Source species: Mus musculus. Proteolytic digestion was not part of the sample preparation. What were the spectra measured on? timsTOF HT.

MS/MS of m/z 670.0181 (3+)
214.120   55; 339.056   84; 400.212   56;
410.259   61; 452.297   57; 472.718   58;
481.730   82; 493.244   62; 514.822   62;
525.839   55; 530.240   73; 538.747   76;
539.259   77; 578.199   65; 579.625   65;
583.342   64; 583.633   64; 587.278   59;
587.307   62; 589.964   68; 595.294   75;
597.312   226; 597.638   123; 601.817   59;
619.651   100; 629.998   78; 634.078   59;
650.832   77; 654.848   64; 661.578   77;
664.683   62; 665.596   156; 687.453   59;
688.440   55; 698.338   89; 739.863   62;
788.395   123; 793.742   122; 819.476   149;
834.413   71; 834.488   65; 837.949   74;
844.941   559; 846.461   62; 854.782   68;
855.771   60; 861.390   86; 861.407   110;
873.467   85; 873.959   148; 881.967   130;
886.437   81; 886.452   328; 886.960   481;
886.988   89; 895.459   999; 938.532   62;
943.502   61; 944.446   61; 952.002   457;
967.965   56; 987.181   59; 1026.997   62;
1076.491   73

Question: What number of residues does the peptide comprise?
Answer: 18 residues long.

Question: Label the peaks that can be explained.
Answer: b16 2+ = 895.459 | b15 2+ = 844.941 | b16-NH3 2+ = 886.960 | b17 2+ = 952.002 | b16-H2O 2+ = 886.452 | y7 = 819.476 | y16-H2O 2+ = 873.959 | b14 2+ = 788.395 | b8 = 861.407 | b7 = 698.338 | b9 2+ = 481.730 | b10 2+ = 538.747 | b11 2+ = 595.294 | b10-NH3 2+ = 530.240 | b10 = 1076.491 | b17-NH3 2+ = 943.502 | b9-H2O = 944.446 | b9-H2O 2+ = 472.718 | b3 = 400.212 | y6 = 688.440

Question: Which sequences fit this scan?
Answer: GWRPGSGYTNIMRVLTIS, almost certain

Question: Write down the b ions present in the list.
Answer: b3, b7, b8, b9, b10, b11, b14, b15, b16 and b17.

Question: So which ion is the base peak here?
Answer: At m/z 895.459: b16 2+, corresponding to the first 16 residues (GWRPGSGYTNIMRVLT), charge 2+.

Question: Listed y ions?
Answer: y6 and y7.

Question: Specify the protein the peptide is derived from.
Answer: Pyruvate kinase PKLR (Pklr, P53657), residues 557 to 574.